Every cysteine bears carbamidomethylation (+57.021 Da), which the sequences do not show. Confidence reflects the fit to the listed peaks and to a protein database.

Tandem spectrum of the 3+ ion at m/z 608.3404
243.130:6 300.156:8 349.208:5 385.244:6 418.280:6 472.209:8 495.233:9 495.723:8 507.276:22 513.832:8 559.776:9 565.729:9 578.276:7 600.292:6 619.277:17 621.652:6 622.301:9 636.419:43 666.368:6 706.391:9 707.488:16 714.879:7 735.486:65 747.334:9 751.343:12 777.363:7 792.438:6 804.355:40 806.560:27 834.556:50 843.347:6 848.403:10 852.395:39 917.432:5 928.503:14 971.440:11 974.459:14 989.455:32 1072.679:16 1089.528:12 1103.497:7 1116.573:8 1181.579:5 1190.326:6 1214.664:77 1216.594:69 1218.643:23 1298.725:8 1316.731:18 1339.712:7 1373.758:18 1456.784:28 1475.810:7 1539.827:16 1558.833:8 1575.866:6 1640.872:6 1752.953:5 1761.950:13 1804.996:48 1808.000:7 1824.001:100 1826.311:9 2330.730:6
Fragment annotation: y3 (349.208) | y9^2+ (495.233) | y5 (507.276) | y6 (622.301) | b6 (636.419) | a7 (707.488) | b7 (735.486) | y7 (751.343) | a8 (806.560) | b8 (834.556) | y8 (852.395) | y9-H2O (971.440) | y9 (989.455) | b10 (1072.679) | b12-H2O (1298.725) | b12 (1316.731) | b13 (1373.758) | y14 (1456.784) | b15-NH3 (1558.833) | b15 (1575.866)
Proposed peptide: LRPGLVVVHTEDGTTTK, probability 0.99
Elemental formula: C79H135N23O26
Backbone bonds with an ion: 11 of 16
Source protein: ATP synthase F(1) complex subunit delta, mitochondrial (Atp5f1d, Q9D3D9)
Precursor neutral mass: 1821.999 Da
Specificity: one end was not made by the enzyme
Order not fixed by the main ion series: L1-P3, G4-V6, T16-K17

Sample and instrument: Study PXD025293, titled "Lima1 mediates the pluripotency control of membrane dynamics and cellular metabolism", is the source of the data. The sample was obtained from Mus musculus. The protease here was trypsin. The experiment used timsTOF Pro as its mass spectrometer. Where isotope peaks gave a fragment's charge, it was converted to its singly charged m/z.